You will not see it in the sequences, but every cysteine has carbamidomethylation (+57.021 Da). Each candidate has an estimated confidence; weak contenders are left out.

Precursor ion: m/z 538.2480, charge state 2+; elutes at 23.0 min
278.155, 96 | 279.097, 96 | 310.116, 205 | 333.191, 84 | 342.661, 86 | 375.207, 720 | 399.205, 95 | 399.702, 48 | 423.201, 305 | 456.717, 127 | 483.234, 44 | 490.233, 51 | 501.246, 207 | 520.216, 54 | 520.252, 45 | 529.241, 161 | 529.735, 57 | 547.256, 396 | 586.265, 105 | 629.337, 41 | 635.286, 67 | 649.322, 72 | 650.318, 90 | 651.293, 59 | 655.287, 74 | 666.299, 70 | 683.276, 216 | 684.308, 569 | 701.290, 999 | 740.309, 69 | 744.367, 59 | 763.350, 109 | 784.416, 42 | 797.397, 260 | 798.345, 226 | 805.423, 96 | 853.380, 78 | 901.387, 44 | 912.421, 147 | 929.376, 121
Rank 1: YDLHGDPMK (99%)
Modifications: none | Molecular formula: C47H70N12O15S | Intensity explained: 83% | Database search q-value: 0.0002
Explained peaks: {"701.290": "b6", "375.207": "y3", "684.308": "y6", "547.256": "y5", "423.201": "internal DLHG", "797.397": "y7", "798.345": "b7", "683.276": "b6-H2O", "501.246": "a4", "310.116": "internal HGD", "529.241": "b4", "912.421": "y8", "456.717": "y8^2+", "929.376": "b8", "586.265": "b5", "278.155": "y2", "279.097": "b2", "399.205": "y7^2+", "342.661": "y6^2+", "666.299": "y6-H2O", "529.735": "precursor-NH3^2+", "490.233": "y4", "901.387": "a8"}

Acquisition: Species: Adineta vaga. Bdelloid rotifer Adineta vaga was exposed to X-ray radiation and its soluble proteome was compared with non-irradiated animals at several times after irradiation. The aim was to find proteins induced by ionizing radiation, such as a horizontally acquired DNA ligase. Protein cleavage by trypsin. Instrument of acquisition: timsTOF Pro.